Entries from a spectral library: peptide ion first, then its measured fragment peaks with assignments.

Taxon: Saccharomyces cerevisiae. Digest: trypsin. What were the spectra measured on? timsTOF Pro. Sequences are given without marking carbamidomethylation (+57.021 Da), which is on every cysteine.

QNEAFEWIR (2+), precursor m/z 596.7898
(212.1132 6); (215.1373 7)
(226.0821 6) (b2-NH3+); (226.0892 4)
(243.1064 3) (b2+); (243.1311 3)
(270.1250 4); (277.1191 3)
(288.1183 8); (313.1553 3)
(338.0984 6); (354.2112 3)
(355.1260 17) (b3-NH3+); (363.1342 3)
(372.1509 4) (b3+); (382.1408 3)
(409.1355 3); (425.1817 3) (b4-H2O+)
(441.2295 3); (443.1900 3) (b4+)
(449.2027 3); (459.2162 4)
(474.2828 17) (y3+); (476.2768 3)
(489.2590 8); (510.2596 7)
(511.3016 8); (512.2322 7)
(514.7554 3); (519.8936 3)
(524.7420 3); (528.3218 32)
(529.3353 3); (545.2283 7)
(547.7999 4); (556.8032 8)
(564.2297 9); (572.2661 4)
(574.2384 3); (579.3068 4)
(579.7625 3); (580.7772 4)
(586.3163 3); (591.2472 3)
(603.3251 28) (y4+); (643.3497 10)
(659.2704 3); (660.3109 4)
(677.3175 4); (730.3796 3)
(730.8774 4); (750.3900 30) (y5+)
(755.8891 3); (757.3943 12)
(821.4243 18) (y6+); (830.9312 3)
(851.3145 13); (870.4729 11)
(950.4695 7) (y7+); (983.5593 5)
(983.5629 8); (1112.5977 15)
(1157.5493 12); (1174.5593 100)
Match confidence: 99%

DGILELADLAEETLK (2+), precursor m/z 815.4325
(233.1683 12); (240.1236 11)
(243.1301 28); (258.1469 7) (a3+)
(284.1879 7); (286.1274 34)
(286.1374 78) (b3+); (351.1630 9)
(356.2208 14); (360.1550 8)
(367.2358 9); (370.1641 8)
(371.1936 6) (internal ADLA); (371.2271 21) (a4+)
(385.2470 16); (399.2258 80) (b4+)
(415.1846 35); (428.2601 6)
(467.2892 10); (482.2577 11)
(486.2151 7); (490.2816 21) (y4+)
(500.2711 16) (a5+); (510.2572 10) (b5-H2O+)
(511.2690 10); (517.2673 11)
(528.2632 51) (b5+); (544.2314 10)
(551.8048 10) (y10++); (560.5798 10)
(572.3157 8); (596.3066 11)
(613.3546 10) (a6+); (615.3586 6)
(619.3288 28) (y5+); (623.3336 20) (b6-H2O+)
(626.7958 8); (627.3663 8)
(641.3458 100) (b6+); (667.3549 7)
(687.3065 8); (690.3693 27) (y6+)
(691.3478 7); (730.3981 11)
(740.8804 6); (762.9080 7)
(803.4523 33) (y7+); (803.4717 8)
(805.8998 10); (806.4478 10)
(827.4116 12) (b8+); (918.4741 51) (y8+)
(920.4780 10); (966.4630 7)
(971.5057 9) (y9-H2O+); (989.4279 9)
(989.5109 90) (y9+); (1102.6029 19) (y10+)
(1231.6372 29) (y11+); (1232.6569 12)
(1344.7294 44) (y12+); (1346.7379 6)
(1629.8627 42) (p+); (1631.8499 33)
Match confidence: 99%